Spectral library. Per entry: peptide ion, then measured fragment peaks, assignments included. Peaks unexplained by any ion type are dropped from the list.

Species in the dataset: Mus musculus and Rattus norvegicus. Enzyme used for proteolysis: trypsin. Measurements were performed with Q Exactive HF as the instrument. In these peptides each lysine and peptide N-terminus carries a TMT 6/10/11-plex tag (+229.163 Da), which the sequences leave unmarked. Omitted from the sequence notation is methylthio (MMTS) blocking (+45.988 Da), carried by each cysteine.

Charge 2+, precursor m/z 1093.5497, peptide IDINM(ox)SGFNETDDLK
120.080 ... 6 (imm(F)), 230.169 ... 72 (tag ion), 315.257 ... 17 (a1), 343.252 ... 14 (b1),
376.273 ... 18 (y1), 430.283 ... 2 (a2), 458.278 ... 65 (b2), 489.357 ... 32 (y2),
543.368 ... 5 (a3), 571.361 ... 9 (b3), 604.383 ... 15 (y3), 657.408 ... 6 (a4),
685.404 ... 12 (b4), 719.410 ... 4 (y4), 768.440 ... 4 (b5-CH4SO), 820.456 ... 5 (y5),
832.437 ... 3 (b5), 855.470 ... 1 (b6-CH4SO), 912.494 ... 2 (b7-CH4SO), 919.467 ... 2 (b6),
949.500 ... 2 (y6), 1061.551 ... 100 (precursor-CH4SO 2+), 1063.541 ... 4 (y7), 1084.544 ... 5 (precursor-H2O 2+),
1085.041 ... 10 (precursor-NH3 2+), 1267.630 ... 5 (y9), 1354.657 ... 5 (y10), 1366.645 ... 2 (b10),
1437.701 ... 2 (y11-CH4SO), 1518.714 ... 4 (b12-CH4SO), 1551.738 ... 2 (y12-CH4SO), 1582.719 ... 3 (b12),
1615.740 ... 2 (y12), 1616.739 ... 3 (y12 isotope), 1633.750 ... 6 (b13-CH4SO), 1664.819 ... 2 (y13-CH4SO),
1697.751 ... 4 (b13), 1746.824 ... 2 (b14-CH4SO), 1779.840 ... 3 (y14-CH4SO)
Probability: 0.99